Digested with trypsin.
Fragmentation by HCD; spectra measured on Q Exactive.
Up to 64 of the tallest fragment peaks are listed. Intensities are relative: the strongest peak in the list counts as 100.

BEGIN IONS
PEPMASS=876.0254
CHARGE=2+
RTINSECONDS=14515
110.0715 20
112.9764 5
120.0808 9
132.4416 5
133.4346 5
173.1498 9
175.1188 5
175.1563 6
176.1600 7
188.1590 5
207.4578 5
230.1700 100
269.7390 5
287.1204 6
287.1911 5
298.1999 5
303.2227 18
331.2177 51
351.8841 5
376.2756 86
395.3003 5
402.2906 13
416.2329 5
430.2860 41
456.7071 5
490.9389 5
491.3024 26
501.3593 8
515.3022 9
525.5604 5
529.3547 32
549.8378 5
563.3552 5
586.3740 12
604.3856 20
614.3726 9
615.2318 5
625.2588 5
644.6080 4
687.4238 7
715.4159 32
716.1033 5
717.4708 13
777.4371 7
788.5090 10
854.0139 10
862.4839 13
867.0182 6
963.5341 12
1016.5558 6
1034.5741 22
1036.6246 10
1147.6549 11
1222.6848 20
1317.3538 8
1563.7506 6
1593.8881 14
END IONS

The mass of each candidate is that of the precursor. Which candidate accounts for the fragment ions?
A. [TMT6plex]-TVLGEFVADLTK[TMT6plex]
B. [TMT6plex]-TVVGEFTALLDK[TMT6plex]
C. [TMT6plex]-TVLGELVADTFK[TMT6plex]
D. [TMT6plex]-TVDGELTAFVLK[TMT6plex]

[TMT6plex]-TVVGEFTALLDK[TMT6plex], listed as B. Matched b and y fragment ions: 3 for A, 16 for B, 3 for C and 4 for D.

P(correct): 99%
Peak annotations:
376.2756  y1+ +K[TMT6plex]
491.3024  y2+ +D
604.3856  y3+ +L
717.4708  y4+ +L
788.5090  y5+ +A
1036.6246  y7+ +FT
1222.6848  y9+ +GE
331.2177  b1+ +[TMT6plex]-T
430.2860  b2+ +V
529.3547  b3+ +V
586.3740  b4+ +G
715.4159  b5+ +E
862.4839  b6+ +F
963.5341  b7+ +T
1034.5741  b8+ +A
1147.6549  b9+ +L
1016.5558  b8-H2O+
303.2227  a1+
402.2906  a2+
501.3593  a3+
687.4238  a5+
867.0182  parent-H2O++
120.0808  Imm-F
230.1700  cleaved tag